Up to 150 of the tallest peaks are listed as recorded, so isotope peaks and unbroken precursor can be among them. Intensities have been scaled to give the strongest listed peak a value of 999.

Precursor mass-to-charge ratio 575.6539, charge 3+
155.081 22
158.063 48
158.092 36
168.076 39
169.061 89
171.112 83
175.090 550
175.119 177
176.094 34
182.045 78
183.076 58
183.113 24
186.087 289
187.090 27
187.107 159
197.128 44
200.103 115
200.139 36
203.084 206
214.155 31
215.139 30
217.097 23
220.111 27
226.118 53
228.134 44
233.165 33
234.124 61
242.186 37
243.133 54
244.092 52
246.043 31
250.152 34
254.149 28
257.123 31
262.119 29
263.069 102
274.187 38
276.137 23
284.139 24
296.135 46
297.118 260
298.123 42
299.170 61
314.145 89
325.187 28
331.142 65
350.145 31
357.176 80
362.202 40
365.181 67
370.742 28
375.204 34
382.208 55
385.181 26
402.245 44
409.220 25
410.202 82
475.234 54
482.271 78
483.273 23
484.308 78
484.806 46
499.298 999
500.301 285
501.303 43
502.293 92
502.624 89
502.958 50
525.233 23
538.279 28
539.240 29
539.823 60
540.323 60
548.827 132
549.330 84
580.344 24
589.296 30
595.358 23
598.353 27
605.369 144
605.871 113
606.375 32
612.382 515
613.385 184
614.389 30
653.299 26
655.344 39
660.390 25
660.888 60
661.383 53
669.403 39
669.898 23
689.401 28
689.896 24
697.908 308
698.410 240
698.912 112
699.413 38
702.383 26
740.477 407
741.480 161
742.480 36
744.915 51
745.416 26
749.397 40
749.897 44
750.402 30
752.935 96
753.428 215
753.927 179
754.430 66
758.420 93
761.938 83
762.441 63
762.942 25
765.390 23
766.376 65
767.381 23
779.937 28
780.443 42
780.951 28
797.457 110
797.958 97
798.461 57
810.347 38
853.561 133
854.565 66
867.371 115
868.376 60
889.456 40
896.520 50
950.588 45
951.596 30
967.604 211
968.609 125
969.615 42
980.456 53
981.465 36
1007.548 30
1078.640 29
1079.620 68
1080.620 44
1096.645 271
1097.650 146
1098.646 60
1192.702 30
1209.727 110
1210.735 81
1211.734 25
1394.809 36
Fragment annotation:
175.119  y1 +R
274.187  y2 +V
402.245  y3 +Q
499.298  y4 +P
250.152  y4++
612.382  y5 +L
740.477  y6 +K
370.742  y6++
853.561  y7 +L
967.604  y8 +N
484.308  y8++
1096.645  y9 +E
548.827  y9++
1209.727  y10 +I
605.369  y10++
669.403  y11++ +Q
1394.809  y12 +G
697.908  y12++
761.938  y13++ +Q
797.457  y14++ +A
203.084  b2 +MA
331.142  b3 +Q
158.092  y1-NH3
482.271  y4-NH3
595.358  y5-NH3
1078.640  y9-H2O
1079.620  y9-NH3
539.823  y9-H2O++
1192.702  y10-NH3
660.390  y11-H2O++
660.888  y11-NH3++
689.401  y12-NH3++
752.935  y13-H2O++
753.428  y13-NH3++
175.090  a2
186.087  internal-QG
200.103  internal-AQ
200.139  internal-NL-CO
215.139  internal-IE-CO
226.118  internal-PQ
228.134  internal-NL
242.186  internal-LK
243.133  internal-IE
244.092  internal-EN
257.123  internal-AQG
299.170  internal-GQI
314.145  internal-QGQ
325.187  internal-PQV
357.176  internal-IEN
385.181  internal-AQGQ
176.094  a2 isotope
187.090  internal-QG isotope
483.273  y4-NH3 isotope
484.806  y8++ isotope
500.301  y4 isotope
501.303  y4 2nd isotope
540.323  y9-H2O++ isotope
549.330  y9++ isotope
605.871  y10++ isotope
606.375  y10++ 2nd isotope
613.385  y5 isotope
614.389  y5 2nd isotope
698.410  y12++ isotope
698.912  y12++ 2nd isotope
699.413  y12++ 3rd isotope
741.480  y6 isotope
742.480  y6 2nd isotope
753.927  y13-NH3++ isotope
754.430  y13-NH3++ 2nd isotope
762.441  y13++ isotope
762.942  y13++ 2nd isotope
797.958  y14++ isotope
798.461  y14++ 2nd isotope
854.565  y7 isotope
968.609  y8 isotope
969.615  y8 2nd isotope
1080.620  y9-NH3 isotope
1097.650  y9 isotope
1098.646  y9 2nd isotope
1210.735  y10 isotope
1211.734  y10 2nd isotope
Assignment: MAQGQIENLKLPQVR [almost certain, 99%]
Molecular formula: C74H129N23O22S; Precursor mass error: -0.3 ppm; Share of listed intensity explained: 73%; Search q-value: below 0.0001; Taxon: Ruegeria pomeroyi; Measured neutral mass: 1723.940 Da; Order not shown by the fragments: none

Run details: Species in the dataset: Alteromonas macleodii and Ruegeria pomeroyi DSS-3. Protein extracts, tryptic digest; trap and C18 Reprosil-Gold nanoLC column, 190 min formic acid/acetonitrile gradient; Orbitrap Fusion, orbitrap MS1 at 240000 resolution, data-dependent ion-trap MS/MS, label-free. Proteolysis was carried out with trypsin. The peptides were measured on Orbitrap Fusion.